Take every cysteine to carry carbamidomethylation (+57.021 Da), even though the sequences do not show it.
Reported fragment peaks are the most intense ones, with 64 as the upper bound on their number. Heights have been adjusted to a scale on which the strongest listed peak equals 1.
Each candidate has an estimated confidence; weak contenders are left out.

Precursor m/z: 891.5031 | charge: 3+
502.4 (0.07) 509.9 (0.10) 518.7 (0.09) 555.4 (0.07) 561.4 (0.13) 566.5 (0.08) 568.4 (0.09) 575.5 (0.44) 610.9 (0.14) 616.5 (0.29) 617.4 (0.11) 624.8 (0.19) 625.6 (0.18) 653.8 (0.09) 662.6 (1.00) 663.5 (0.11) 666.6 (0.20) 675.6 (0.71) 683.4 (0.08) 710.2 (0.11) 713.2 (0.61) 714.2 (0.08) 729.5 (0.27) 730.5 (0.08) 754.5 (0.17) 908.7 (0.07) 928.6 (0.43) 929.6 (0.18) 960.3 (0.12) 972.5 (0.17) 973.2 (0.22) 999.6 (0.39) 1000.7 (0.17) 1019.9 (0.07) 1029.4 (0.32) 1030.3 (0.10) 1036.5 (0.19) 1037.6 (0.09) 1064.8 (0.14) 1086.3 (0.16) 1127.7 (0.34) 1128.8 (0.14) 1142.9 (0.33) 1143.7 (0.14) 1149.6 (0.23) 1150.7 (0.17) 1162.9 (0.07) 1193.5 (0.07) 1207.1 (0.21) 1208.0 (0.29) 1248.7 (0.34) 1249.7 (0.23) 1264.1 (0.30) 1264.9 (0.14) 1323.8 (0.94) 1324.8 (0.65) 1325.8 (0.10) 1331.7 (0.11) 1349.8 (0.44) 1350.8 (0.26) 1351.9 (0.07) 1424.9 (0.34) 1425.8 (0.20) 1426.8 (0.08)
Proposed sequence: MSITHLAGPQIVTPVQAAQINLELK
Conf.: firm, 99%
Elemental formula: C119H202N32O35S
Theoretical neutral mass: 2671.4731 Da
Protein: FecR protein domain-containing protein (B9G79_07185, A0A1Z3N7B9)
Location: 300-324
Species: Bdellovibrio bacteriovorus
Precursor neutral mass: 2671.487 Da
Ion assignments:
| m/z | ion |
|---|---|
| 502.4 | y_4 |
| 518.7 | b_10++ |
| 575.5 | b_11++ |
| 616.5 | y_5 |
| 617.4 | y_5 iso1 |
| 624.8 | b_12++ |
| 662.6 | y_12++ |
| 666.6 | b_13-H2O++ |
| 675.6 | b_13++ |
| 683.4 | b_6 |
| 713.2 | y_13++ |
| 729.5 | y_6 |
| 730.5 | y_6 iso1 |
| 754.5 | b_7 |
| 908.7 | b_18++ |
| 928.6 | y_8 |
| 929.6 | y_8 iso1 |
| 960.3 | y_18++ |
| 972.5 | b_19++ |
| 999.6 | y_9 |
| 1000.7 | y_9 iso1 |
| 1029.4 | b_20++ |
| 1036.5 | b_10 |
| 1037.6 | b_10 iso1 |
| 1086.3 | b_21++ |
| 1127.7 | y_10 |
| 1128.8 | y_10 iso1 |
| 1142.9 | b_22++ |
| 1149.6 | b_11 |
| 1150.7 | b_11 iso1 |
| 1207.1 | b_23++ |
| 1248.7 | b_12 |
| 1249.7 | b_12 iso1 |
| 1264.1 | b_24++ |
| 1323.8 | y_12 |
| 1324.8 | y_12 iso1 |
| 1349.8 | b_13 |
| 1350.8 | b_13 iso1 |
| 1424.9 | y_13 |
| 1425.8 | y_13 iso1 |

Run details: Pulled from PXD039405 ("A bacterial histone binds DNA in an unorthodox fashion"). Sample conditions: organism: Bdellovibrio bacteriovorus; material: cells; extract: sucrose gradient top fraction (soluble cytosolic proteins); method: LTQ Orbitrap Velos, CID, 120 min stepped gradient. Protease for the digest: trypsin. Precursor fragmentation: CID. MS2 resolution: low (0.5 m/z tolerance).